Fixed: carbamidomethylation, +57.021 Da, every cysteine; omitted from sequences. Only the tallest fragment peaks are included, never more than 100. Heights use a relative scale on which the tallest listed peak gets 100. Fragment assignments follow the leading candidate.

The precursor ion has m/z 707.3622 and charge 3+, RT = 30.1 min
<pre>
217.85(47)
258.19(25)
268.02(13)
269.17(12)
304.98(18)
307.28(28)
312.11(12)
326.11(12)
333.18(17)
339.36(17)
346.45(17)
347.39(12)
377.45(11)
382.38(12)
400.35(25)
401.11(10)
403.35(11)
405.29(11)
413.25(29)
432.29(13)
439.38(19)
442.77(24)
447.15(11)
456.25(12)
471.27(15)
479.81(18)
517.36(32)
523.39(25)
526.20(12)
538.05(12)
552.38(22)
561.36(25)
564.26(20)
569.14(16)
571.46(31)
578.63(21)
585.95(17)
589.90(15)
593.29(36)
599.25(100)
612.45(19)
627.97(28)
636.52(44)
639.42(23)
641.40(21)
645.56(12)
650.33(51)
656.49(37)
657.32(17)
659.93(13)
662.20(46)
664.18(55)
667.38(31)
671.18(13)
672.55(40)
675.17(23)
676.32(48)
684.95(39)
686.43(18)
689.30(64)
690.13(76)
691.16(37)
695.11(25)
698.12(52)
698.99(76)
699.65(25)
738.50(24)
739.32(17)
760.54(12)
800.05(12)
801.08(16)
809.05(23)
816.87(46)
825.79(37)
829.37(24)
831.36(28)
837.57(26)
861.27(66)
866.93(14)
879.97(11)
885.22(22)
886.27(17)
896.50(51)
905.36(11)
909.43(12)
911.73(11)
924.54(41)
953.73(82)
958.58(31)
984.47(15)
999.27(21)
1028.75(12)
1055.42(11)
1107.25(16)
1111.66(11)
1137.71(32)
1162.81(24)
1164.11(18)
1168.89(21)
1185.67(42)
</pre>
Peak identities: 958.58: y_8, 561.36: y_9²⁺ +Y, 690.13: y_11²⁺ +EK, 825.79: y_14²⁺ +DVG, 896.50: y_16²⁺ +AA, 953.73: y_17²⁺ +N, 400.35: b_4, 471.27: b_5 +A, 866.93: b_16²⁺, 517.36: y_4-H2O, 312.11: b_3-NH3, 667.38: b_7-H2O, 861.27: y_7 or y_15²⁺
Candidate peptides:
#1 TLNAADVGEKYPQTPM(ox)QIK - 95%
PTMs: oxidation on M16
Elemental formula: C92H150N24O31S
Precursor mass error: +1.3 ppm
Bond coverage: 8 of 18
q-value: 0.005
Neutral mass: 2119.065 Da
Order not shown by the fragments: T1-L2, D6-G8, E9-K10, P12-M16, Q17-K19

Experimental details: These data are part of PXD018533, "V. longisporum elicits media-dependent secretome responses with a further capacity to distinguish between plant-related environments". The biological material was derived from Verticillium longisporum. Cleavage enzyme: trypsin. MS2 spectra: CID, acquired on LTQ Orbitrap Velos. Fragment m/z values are accurate only to about 0.5.